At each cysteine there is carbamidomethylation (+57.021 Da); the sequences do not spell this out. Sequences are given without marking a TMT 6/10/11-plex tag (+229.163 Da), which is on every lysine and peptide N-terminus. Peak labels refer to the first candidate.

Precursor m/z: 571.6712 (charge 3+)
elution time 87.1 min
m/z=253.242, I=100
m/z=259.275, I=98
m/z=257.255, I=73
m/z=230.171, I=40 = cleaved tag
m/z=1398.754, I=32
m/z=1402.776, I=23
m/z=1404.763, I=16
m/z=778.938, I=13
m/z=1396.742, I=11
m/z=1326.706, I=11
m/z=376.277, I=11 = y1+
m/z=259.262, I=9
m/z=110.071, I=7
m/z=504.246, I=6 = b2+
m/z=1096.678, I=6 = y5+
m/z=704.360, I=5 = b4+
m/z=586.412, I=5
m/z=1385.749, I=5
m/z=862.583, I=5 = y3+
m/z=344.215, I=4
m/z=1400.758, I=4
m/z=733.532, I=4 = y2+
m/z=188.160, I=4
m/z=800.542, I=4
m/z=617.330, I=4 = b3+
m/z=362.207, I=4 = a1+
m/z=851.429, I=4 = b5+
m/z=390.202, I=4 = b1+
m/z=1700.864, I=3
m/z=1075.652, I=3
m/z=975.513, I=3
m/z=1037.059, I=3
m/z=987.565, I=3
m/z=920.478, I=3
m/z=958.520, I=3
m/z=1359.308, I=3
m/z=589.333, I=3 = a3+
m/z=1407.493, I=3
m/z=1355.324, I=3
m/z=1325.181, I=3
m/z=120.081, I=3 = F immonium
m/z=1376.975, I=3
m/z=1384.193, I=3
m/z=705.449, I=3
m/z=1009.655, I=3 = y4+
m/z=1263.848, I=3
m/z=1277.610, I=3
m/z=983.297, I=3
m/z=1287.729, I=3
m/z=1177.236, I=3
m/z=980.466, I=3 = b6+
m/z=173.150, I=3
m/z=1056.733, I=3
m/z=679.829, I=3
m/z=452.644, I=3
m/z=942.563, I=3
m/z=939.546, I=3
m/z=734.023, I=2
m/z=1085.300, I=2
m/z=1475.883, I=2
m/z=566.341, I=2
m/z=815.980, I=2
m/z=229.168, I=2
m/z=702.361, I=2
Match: CNISFEKK (probable)
Theoretical neutral mass: 1711.9900 Da
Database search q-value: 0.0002
From protein: Uncharacterized protein (MGAL_10B061575, A0A8B6EA84)
Residues: 296-303
Observed mass: 1711.992 Da
Stretches of unproven order: none

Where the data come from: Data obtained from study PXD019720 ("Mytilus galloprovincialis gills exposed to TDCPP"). Material from Mytilus galloprovincialis was analysed. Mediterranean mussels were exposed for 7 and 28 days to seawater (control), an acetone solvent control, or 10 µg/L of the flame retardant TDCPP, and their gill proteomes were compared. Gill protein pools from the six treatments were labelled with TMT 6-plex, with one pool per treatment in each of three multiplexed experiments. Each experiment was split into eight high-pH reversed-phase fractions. Conditions of this sample: run type: fraction series; material: gills; mixed conditions: control, solvent control (acetone) and TDCPP 10 µg/L at 7 and 28 days; extract: high pH reversed-phase peptide fraction; fraction: fraction 7. Proteolysis was carried out with trypsin. Spectra from LTQ Orbitrap Elite.